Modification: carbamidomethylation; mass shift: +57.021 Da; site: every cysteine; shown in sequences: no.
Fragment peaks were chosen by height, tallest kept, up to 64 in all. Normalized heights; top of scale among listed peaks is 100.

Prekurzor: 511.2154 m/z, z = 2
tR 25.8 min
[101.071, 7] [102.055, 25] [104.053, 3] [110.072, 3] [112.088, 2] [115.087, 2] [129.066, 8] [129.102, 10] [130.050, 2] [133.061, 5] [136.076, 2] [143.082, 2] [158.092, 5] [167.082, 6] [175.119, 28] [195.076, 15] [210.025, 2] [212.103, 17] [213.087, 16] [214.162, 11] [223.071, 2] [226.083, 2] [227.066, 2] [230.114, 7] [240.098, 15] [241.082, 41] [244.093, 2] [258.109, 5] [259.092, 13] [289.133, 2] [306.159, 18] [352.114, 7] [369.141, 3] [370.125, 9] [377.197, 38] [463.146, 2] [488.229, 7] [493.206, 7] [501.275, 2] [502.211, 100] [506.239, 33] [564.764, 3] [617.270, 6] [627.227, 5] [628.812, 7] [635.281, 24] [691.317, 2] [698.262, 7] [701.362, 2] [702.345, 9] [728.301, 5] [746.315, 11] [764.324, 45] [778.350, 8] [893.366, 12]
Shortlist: {"QEEEEAMR": "99%"}
Molecular formula: C39H64N12O18S; Calculated monoisotopic mass: 1020.4182 Da; Share of listed intensity explained: 74%; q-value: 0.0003; Protein match: YTH domain-containing family protein 3 (Ythdf3, Q8BYK6); Protein positions: 570-577; Species: Mus musculus; Precursor neutral mass: 1020.416 Da
Peaks accounted for: 101.07 is a1, 102.06 is imm(E), 104.05 is imm(M), 112.09 is imm(R-17), 158.09 is y1-17, 175.12 is y1, 230.11 is a2, 240.10 is b2-18, 241.08 is b2-17, 258.11 is b2, 259.09 is internal EE, 289.13 is y2-17, 306.16 is y2, 369.14 is b3-18, 370.13 is b3-17, 377.20 is y3, 488.23 is y4-18, 502.21 is precursor-18^2+, 506.24 is y4, 617.27 is y5-18, 627.23 is b5-18, 635.28 is y5, 698.26 is b6-18, 746.32 is y6-18, 764.32 is y6, 893.37 is y7

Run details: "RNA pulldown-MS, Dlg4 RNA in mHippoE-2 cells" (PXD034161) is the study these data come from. Source organism: Mus musculus. Experimental condition: strain: mHippoE-2; material: hippocampal cell line lysate; extract: RNA pulldown, streptavidin-agarose, biotin elution. The enzyme used for digestion was trypsin. The experiment used Q Exactive HF as its mass spectrometer.